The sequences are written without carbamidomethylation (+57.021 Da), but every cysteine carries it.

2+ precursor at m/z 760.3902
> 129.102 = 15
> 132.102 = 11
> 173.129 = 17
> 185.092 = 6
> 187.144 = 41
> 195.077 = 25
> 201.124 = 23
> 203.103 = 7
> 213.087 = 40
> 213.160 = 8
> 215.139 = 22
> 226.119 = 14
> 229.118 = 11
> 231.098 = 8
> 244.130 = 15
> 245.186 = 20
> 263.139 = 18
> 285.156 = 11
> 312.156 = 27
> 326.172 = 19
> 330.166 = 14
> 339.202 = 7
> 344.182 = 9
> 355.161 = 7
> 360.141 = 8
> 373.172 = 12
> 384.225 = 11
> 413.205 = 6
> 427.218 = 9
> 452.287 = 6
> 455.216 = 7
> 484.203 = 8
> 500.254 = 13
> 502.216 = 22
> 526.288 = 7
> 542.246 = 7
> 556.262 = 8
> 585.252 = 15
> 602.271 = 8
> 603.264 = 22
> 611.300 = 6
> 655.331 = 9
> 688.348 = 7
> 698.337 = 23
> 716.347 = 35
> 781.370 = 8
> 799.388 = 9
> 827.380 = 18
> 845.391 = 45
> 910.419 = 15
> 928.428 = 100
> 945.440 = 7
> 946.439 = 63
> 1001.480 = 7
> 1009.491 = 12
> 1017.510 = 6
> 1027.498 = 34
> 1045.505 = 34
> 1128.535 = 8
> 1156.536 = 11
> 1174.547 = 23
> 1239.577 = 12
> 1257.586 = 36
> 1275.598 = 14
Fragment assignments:
  132.102 y1
  173.129 internal TV-CO
  187.144 internal TL-CO
  201.124 internal TV
  203.103 internal ET-CO
  213.087 internal ET-H2O
  215.139 internal TL
  226.119 b2-H2O
  229.118 internal VE
  231.098 internal ET
  244.130 b2
  245.186 y2
  312.156 internal ETV-H2O
  326.172 internal ETL-H2O
  330.166 internal ETV
  344.182 internal ETL
  355.161 b3-H2O
  360.141 internal EET
  373.172 b3
  484.203 b4-H2O
  502.216 b4
  585.252 b5-H2O
  603.264 b5
  688.348 a6
  698.337 b6-H2O
  716.347 b6
  827.380 b7-H2O
  845.391 b7
  928.428 b8-H2O
  946.439 b8
  1017.510 a9
  1027.498 b9-H2O
  1045.505 b9
  1156.536 b10-H2O
  1174.547 b10
  1257.586 b11-H2O
  1275.598 b11
First choice: DKEETLETVETIL
Chance of being right: 99%
Close rivals: -
PTMs: none | Elemental formula: C65H110N14O27 | Calculated monoisotopic mass: 1518.7665 Da | Species: Caenorhabditis elegans | Observed mass: 1518.766 Da

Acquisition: The sample derives from Caenorhabditis elegans. Meiotic nuclei isolated from young adults; anti-HA immunoprecipitation of SYP-4::HA, SDS-PAGE, in-gel trypsin or chymotrypsin digestion; nanoLC C18 (HSS T3) coupled to Orbitrap Fusion Lumos, positive mode, data-dependent MS/MS; Mascot search with phospho (STY). The digestion used chymotrypsin.